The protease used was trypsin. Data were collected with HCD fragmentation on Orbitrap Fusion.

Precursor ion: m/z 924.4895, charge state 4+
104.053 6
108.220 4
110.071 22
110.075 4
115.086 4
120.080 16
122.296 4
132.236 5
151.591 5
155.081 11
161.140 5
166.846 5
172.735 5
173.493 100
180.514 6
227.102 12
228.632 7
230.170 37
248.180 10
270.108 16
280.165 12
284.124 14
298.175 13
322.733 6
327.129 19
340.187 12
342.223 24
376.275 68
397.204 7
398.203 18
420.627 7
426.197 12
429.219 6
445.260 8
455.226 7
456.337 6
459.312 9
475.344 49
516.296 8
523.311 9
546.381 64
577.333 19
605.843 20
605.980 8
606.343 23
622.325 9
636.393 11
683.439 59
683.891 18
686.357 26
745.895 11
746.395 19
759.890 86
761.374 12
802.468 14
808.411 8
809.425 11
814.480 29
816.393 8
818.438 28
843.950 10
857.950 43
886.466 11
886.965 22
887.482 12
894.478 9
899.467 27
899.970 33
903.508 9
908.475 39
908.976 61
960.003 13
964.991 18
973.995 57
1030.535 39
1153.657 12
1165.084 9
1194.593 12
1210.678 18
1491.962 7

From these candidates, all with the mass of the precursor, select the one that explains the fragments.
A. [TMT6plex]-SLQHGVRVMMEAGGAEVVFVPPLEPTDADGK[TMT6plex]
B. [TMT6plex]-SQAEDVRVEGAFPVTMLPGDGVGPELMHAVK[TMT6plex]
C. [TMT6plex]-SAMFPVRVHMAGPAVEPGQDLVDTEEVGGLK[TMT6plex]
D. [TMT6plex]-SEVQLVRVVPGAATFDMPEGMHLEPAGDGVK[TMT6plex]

B, i.e. [TMT6plex]-SQAEDVRVEGAFPVTMLPGDGVGPELMHAVK[TMT6plex].

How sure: 0.99
Ions assigned: 104.053 is Imm-M | 110.071 is Imm-H | 120.080 is Imm-F | 155.081 is int(PG) | 227.102 is int(PE) | 230.170 is tag ion | 270.108 is int(PGD) | 280.165 is int(PVT-H2O) | 284.124 is int(GPE) | 298.175 is int(PVT) | 327.129 is int(PGDG) | 340.187 is int(PEL) | 342.223 is y4^2+ | 376.275 is y1 | 397.204 is int(GPEL) | 426.197 is int(PGDGV) | 429.219 is int(PVTM) | 445.260 is b2 | 475.344 is y2 | 516.296 is b3 | 546.381 is y3 | 577.333 is y8^2+ | 605.843 is y9^2+ | 606.343 is y9^2+ isotope | 622.325 is b9^2+ | 683.439 is y4 | 683.891 is y11^2+ | 686.357 is b11^2+ | 759.890 is b12^2+ | 808.411 is b13^2+ | 814.480 is y5 | 818.438 is y14^2+ | 857.950 is b14^2+ | 899.467 is b15-H2O^2+ | 899.970 is b15-H2O^2+ isotope | 908.475 is b15^2+ | 908.976 is b15^2+ isotope | 964.991 is b16-H2O^2+ | 973.995 is b16^2+ | 1030.535 is b17^2+ | 1153.657 is y8 | 1165.084 is b20^2+ | 1210.678 is y9